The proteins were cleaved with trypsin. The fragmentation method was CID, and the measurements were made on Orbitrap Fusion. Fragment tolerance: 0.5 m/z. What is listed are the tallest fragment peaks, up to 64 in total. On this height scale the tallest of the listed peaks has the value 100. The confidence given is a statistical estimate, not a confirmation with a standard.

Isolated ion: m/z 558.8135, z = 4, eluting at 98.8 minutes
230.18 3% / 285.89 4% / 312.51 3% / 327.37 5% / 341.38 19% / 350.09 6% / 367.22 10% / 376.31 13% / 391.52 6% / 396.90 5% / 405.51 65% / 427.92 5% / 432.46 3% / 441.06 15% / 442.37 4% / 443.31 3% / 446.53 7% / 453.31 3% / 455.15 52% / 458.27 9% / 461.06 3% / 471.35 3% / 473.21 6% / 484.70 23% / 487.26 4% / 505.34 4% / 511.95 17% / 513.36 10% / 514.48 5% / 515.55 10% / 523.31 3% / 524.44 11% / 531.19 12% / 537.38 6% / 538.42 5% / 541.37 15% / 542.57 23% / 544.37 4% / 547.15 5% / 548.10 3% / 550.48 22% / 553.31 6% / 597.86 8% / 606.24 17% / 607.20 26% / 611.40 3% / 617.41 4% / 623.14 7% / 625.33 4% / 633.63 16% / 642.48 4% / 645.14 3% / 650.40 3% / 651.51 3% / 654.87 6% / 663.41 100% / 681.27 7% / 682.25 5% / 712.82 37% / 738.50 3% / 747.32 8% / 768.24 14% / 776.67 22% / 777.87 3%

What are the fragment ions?
y1 +K[+229.1629] = 376.31, y2 +H = 513.36, y8^2+ = 606.24, y10^2+ +VL = 712.82, y11^2+ +Q = 776.67, b1 +[+229.1629]-H = 367.22, b2 +W = 553.31, b3^2+ +Q = 341.38, b4^2+ +Q = 405.51, b5^2+ +V = 455.15, b8^2+ +LED = 633.63, b10^2+ +IN = 747.32, y2 isotope = 514.48

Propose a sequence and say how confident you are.
  [+229.1629]-HWQQVLEDINVQHK[+229.1629] | 0.99

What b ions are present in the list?
b1, b2, b3, b4, b5, b8 and b10.

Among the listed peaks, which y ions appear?
y1, y2, y8, y10 and y11.

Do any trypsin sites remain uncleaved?
No, none.

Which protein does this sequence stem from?
Mediator of RNA polymerase II transcription subunit 28 (MED28, Q9H204), residues 138 to 151.